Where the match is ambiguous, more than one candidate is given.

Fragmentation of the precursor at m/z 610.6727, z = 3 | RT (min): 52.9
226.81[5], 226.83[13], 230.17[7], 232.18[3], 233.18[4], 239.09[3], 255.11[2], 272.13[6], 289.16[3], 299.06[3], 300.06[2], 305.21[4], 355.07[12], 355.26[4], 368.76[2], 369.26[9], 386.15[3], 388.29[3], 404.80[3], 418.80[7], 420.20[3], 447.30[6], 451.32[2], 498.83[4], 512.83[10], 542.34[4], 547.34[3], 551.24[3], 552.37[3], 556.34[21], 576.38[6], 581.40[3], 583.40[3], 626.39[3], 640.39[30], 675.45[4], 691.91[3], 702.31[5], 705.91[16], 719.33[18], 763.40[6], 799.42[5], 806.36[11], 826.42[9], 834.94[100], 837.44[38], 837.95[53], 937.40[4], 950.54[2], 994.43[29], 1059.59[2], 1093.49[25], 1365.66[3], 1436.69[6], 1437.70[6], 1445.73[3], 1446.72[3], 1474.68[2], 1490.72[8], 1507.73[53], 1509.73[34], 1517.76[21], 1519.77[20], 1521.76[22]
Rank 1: (+304.21)-K(+304.21)VGMSPAMMNR
Confidence: 0.99
PTMs: a TMTpro tag on the N-terminus and a TMTpro tag on K1
Theoretical neutral mass: 1828.9971 Da
Precursor mass error: -0.5 ppm
Cleavages seen: 8 of 10
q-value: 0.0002
Protein match: ABC-type dipeptide transport system, ATPase component (dppD, Q6MNM5)
Organism: Bdellovibrio bacteriovorus
Neutral mass: 1828.996 Da
Order not fixed by the main ion series: P6-A7, N10-R11
Annotated peaks: 640.39 b7++; 994.43 y9; 1093.49 y10; 556.34 b5++; 719.33 y6; 705.91 b8++; 806.36 y7; 512.83 b4++; 369.26 b1++; 418.80 b2++; 272.13 y2-NH3; 447.30 b3++; 702.31 y6-NH3; 305.21 intact tag; 937.40 y8; 547.34 b5-H2O++; 289.16 y2; 420.20 y3; 551.24 y4

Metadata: Source species: Bdellovibrio bacteriovorus HD100. Sample conditions: strain: HD100 and K-12 MG1655; material: cell pellet; genotype: wild type; medium: Ca/HEPES buffer. Proteolysis was carried out with trypsin. The experiment used Orbitrap Fusion Lumos as its mass spectrometer.